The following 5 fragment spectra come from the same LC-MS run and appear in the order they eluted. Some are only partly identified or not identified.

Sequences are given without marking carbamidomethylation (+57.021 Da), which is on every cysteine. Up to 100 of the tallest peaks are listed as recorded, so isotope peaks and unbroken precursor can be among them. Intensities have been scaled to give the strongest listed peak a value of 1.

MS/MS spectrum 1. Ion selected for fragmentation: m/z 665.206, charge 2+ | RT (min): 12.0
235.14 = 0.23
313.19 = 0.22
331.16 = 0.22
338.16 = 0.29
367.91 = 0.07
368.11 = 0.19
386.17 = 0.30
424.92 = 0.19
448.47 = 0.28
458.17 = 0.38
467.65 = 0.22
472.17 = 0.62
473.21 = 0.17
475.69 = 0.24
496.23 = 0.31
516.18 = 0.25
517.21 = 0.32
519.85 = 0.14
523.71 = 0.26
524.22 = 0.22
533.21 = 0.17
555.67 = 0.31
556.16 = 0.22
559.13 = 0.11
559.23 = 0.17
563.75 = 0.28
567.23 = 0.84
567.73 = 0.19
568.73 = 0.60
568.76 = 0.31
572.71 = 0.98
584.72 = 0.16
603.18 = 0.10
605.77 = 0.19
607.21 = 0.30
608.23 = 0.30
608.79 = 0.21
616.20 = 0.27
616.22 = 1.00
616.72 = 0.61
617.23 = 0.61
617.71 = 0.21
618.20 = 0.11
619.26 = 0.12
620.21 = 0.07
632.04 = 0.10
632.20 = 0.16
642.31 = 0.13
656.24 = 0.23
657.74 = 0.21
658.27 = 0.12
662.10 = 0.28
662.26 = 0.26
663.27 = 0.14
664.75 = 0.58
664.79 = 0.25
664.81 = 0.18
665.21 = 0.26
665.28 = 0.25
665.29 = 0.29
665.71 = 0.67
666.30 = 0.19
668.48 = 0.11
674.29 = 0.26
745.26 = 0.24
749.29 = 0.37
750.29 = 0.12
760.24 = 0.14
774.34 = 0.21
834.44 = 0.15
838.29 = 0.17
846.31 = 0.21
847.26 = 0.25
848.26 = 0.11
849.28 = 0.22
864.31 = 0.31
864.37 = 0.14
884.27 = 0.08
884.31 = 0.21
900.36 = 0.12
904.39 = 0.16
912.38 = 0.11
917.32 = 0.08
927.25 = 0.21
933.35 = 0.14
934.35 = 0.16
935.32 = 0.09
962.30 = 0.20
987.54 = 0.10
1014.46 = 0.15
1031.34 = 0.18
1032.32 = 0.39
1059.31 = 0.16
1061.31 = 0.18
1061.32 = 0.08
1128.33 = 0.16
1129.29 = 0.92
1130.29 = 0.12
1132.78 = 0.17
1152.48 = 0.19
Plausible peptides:
1) SLS(+79.97)DSESDDS(+79.97)K 0.55
2) S(+79.97)LSDSESDDS(+79.97)K 0.40
Explained peaks, taking the likeliest candidate: 616.22 p-H3PO4++; 572.71 y10-H3PO4++; 1129.29 y9+; 616.72 p-H3PO4++ 13C; 749.29 y7-H3PO4+; 864.31 y8-H3PO4+; 665.21 p++; 662.26 y6-H3PO4+; 847.26 y7+; 331.16 y3-H3PO4+; 556.16 y9-H2O++; 962.30 y8+; 760.24 y6+; 750.29 y7-H3PO4+ 13C; 1130.29 y9+ 13C; 848.26 y7+ 13C

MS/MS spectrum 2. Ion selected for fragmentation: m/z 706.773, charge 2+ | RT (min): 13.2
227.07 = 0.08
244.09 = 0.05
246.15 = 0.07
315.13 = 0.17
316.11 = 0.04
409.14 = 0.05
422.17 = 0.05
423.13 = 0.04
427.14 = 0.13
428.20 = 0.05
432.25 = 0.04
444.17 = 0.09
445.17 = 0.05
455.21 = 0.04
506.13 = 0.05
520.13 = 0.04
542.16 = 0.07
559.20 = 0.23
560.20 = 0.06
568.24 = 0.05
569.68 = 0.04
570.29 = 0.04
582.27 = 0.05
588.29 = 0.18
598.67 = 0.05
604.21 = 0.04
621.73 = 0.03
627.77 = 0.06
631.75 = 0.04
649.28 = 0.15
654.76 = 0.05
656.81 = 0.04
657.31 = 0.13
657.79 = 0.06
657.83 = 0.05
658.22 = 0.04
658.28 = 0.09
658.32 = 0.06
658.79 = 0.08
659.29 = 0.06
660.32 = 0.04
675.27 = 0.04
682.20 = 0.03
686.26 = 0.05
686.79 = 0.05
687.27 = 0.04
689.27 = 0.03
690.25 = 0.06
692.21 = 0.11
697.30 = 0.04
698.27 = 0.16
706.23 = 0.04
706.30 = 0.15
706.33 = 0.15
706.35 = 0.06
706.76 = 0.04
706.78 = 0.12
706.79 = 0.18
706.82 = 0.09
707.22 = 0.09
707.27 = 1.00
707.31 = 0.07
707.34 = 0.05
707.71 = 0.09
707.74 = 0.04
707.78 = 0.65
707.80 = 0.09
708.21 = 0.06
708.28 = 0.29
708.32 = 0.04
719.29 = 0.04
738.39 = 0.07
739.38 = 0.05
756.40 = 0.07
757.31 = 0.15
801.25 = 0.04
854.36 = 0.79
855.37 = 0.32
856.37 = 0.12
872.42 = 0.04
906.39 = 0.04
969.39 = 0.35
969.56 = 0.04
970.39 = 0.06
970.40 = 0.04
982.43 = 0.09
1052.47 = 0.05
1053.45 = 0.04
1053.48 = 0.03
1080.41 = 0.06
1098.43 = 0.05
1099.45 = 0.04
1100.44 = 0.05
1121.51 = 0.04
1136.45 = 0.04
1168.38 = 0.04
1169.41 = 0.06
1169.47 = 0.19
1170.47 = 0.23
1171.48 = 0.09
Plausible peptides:
1) DQAEDPASS(+79.97)PTSK 0.75
2) DQAEDPAS(+79.97)SPTSK 0.15
Explained peaks, taking the likeliest candidate: 854.36 y8+; 969.39 y9+; 855.37 y8+ 13C; 1170.47 y11+ 13C; 559.20 b5+; 1169.47 y11+; 588.29 y6-H3PO4+; 315.13 b3+; 698.27 p-NH3++; 757.31 y7+; 649.28 y12++; 427.14 b4-NH3+; 706.78 p++; 856.37 y8+ 13C2; 1171.48 y11+ 13C2; 444.17 b4+; 227.07 b2-NH3+; 542.16 b5-NH3+; 756.40 y8-H3PO4+; 970.39 y9+ 13C; 1080.41 y10-H2O+; 560.20 b5+ 13C; 657.79 p-H3PO4++; 445.17 b4+ 13C; 686.26 y6+; 244.09 b2+; 1098.43 y10+; 432.25 y4+; 423.13 internal-PASS(+79.97); 316.11 internal-AED

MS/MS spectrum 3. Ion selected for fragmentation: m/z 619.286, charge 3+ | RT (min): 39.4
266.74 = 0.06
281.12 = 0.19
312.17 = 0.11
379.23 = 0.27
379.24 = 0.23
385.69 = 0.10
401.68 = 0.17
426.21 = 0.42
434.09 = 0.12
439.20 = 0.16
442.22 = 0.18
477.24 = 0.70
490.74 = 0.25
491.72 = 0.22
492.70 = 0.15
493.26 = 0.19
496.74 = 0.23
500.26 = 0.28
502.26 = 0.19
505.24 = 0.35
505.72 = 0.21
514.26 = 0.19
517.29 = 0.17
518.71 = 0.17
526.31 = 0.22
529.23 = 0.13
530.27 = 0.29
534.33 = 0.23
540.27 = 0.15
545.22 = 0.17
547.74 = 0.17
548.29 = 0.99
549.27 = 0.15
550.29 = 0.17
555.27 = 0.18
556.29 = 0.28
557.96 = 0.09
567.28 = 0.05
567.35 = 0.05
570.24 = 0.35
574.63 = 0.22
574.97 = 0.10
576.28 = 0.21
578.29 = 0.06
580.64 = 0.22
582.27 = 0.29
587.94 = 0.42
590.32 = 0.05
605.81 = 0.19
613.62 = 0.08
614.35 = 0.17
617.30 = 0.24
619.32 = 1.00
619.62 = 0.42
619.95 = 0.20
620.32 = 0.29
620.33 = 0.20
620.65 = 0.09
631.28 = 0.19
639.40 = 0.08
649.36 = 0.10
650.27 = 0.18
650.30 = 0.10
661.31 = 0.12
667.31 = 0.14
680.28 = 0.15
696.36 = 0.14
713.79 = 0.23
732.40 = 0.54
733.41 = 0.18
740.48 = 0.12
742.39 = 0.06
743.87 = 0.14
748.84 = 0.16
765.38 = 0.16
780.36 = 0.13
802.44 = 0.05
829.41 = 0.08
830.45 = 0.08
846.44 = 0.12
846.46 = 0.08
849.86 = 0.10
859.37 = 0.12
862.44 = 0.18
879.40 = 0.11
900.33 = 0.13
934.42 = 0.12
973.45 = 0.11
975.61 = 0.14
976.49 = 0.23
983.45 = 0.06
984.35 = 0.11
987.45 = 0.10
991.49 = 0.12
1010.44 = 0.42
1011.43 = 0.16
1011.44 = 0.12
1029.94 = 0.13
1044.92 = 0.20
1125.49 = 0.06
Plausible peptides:
1) KHLFS(+79.97)STENLAAGSWK 0.45
2) KHLFSS(+79.97)TENLAAGSWK 0.35
3) KHLFSST(+79.97)ENLAAGSWK 0.10
Explained peaks, taking the likeliest candidate: 548.29 y5+; 477.24 y4+; 732.40 y7+; 1010.44 b8+; 530.27 y5-H2O+; 379.24 b3+; 526.31 b4+; 505.72 b8++; 605.81 b11-H3PO4++; 733.41 y7+ 13C; 780.36 b6+; 846.44 y8+; 1011.44 b8+ 13C; 829.41 y8-NH3+; 613.62 p-NH3+++

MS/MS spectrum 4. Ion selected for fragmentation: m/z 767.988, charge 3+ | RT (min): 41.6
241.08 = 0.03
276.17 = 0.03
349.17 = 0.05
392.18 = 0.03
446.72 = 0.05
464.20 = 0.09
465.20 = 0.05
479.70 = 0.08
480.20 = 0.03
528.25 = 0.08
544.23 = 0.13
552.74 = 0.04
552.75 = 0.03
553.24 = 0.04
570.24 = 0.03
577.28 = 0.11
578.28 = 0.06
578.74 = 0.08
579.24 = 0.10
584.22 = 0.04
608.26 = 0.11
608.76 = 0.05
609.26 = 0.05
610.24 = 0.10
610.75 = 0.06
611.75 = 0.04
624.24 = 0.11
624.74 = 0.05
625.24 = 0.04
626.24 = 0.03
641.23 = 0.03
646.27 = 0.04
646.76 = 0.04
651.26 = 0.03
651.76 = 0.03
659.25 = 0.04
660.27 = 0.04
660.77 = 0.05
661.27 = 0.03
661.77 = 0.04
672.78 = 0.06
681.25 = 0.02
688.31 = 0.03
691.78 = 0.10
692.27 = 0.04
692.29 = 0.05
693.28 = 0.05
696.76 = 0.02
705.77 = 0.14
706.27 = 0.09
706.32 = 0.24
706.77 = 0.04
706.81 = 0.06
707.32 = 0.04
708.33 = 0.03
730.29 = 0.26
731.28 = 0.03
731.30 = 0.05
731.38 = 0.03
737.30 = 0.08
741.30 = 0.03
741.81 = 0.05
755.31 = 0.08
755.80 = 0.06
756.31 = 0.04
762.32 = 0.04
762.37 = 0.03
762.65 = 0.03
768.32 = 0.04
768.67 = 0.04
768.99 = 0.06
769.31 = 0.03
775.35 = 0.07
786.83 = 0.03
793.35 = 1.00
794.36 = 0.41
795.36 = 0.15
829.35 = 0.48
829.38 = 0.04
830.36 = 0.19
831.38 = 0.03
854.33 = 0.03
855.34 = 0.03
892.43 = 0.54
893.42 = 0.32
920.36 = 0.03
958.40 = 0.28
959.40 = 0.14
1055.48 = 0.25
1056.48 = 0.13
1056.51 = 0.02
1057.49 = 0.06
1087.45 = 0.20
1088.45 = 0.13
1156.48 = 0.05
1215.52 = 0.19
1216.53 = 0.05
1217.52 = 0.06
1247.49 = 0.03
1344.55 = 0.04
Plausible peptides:
1) VHT(+79.97)PSGAVEECYVSELDSDK 0.85
2) VHTPS(+79.97)GAVEECYVSELDSDK 0.10
Calculated monoisotopic mass: 2300.9508 Da
Explained peaks, taking the likeliest candidate: 793.35 y7+; 892.43 y8+; 829.35 b8+; 794.36 y7+ 13C; 893.42 y8+ 13C; 958.40 b9+; 730.29 b7+; 1055.48 y9+; 706.32 y6+; 1087.45 b10+; 830.36 b8+ 13C; 1215.52 y10+; 795.36 y7+ 13C2; 705.77 b12++; 959.40 b9+ 13C; 544.23 b10++; 1056.48 y9+ 13C; 1088.45 b10+ 13C; 608.26 y10++; 577.28 y5+; 624.24 b11++; 464.20 y4+; 706.27 b12++ 13C; 737.30 y12++; 479.70 b9++; 755.31 b13++; 528.25 y9++; 775.35 y7-H2O+; 1057.49 y9+ 13C2; 672.78 y11++; 1216.53 y10+ 13C; 608.76 y10++ 13C; 446.72 y8++; 624.74 b11++ 13C; 731.30 b7+ 13C; 609.26 y10++ 13C2; 465.20 y4+ 13C; 349.17 y3+; 706.77 b12++ 13C2; 1344.55 y11+; 707.32 y6+ 13C; 625.24 b11++ 13C2; 762.32 p-NH3+++; 659.25 b6+; 584.22 b5-H2O+; 688.31 y6-H2O+; 480.20 b9++ 13C; 786.83 y13++; 731.38 b8-H3PO4+; 762.65 p-NH3+++ 13C; 1247.49 b11+; 641.23 b6-H2O+; 708.33 y6+ 13C2; 854.33 b15-H2O++; 696.76 b12-H2O++

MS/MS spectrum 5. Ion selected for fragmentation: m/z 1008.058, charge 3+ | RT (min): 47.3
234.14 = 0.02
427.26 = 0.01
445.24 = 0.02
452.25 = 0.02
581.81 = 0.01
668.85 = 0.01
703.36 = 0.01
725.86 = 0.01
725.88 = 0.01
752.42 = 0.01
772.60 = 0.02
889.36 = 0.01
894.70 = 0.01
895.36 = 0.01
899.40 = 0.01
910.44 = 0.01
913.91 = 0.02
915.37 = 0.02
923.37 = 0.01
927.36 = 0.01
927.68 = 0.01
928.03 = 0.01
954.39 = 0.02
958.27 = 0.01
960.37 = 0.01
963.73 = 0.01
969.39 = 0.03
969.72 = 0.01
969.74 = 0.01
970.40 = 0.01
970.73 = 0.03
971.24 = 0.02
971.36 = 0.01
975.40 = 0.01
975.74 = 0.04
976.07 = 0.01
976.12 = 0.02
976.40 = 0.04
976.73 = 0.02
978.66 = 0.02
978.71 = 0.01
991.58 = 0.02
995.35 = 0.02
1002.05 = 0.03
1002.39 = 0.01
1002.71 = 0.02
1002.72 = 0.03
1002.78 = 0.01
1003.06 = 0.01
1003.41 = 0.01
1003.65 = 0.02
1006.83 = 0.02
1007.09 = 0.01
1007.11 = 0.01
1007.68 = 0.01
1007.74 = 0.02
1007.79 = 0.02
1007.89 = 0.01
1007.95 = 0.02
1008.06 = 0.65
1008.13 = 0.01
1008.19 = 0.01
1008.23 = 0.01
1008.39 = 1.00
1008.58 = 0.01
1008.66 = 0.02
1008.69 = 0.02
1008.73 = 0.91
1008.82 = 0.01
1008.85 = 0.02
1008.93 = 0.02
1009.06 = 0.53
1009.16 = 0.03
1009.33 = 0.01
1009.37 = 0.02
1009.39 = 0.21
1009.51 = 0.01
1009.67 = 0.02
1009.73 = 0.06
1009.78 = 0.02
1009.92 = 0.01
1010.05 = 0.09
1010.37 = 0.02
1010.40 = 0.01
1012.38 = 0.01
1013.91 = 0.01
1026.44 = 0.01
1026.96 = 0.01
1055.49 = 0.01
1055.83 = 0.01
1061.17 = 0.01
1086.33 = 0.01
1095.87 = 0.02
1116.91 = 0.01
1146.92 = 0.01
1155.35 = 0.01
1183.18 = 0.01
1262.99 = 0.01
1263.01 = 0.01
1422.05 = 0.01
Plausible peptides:
1) S(+79.97)GVSSDNEDDDDEEDGNYLHPSLFASK 0.35
2) SGVS(+79.97)SDNEDDDDEEDGNYLHPSLFASK 0.35
3) SGVSS(+79.97)DNEDDDDEEDGNYLHPSLFASK 0.20
Explained peaks, taking the likeliest candidate: 1008.06 p+++; 975.74 p-H3PO4+++ 13C; 976.40 p-H3PO4+++ 13C3; 1002.05 p-H2O+++; 1002.72 p-H2O+++ 13C2; 234.14 y2+; 452.25 y4+; 976.07 p-H3PO4+++ 13C2; 1086.33 b10+; 975.40 p-H3PO4+++; 581.81 y10++; 1002.39 p-H2O+++ 13C; 1026.44 y18++; 1263.01 y22++; 1003.06 p-H2O+++ 13C3

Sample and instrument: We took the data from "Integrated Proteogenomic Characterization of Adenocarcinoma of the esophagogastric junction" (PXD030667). Sample origin: Homo sapiens. Protein digestion was performed with trypsin. Tandem mass spectra were obtained on autoflex.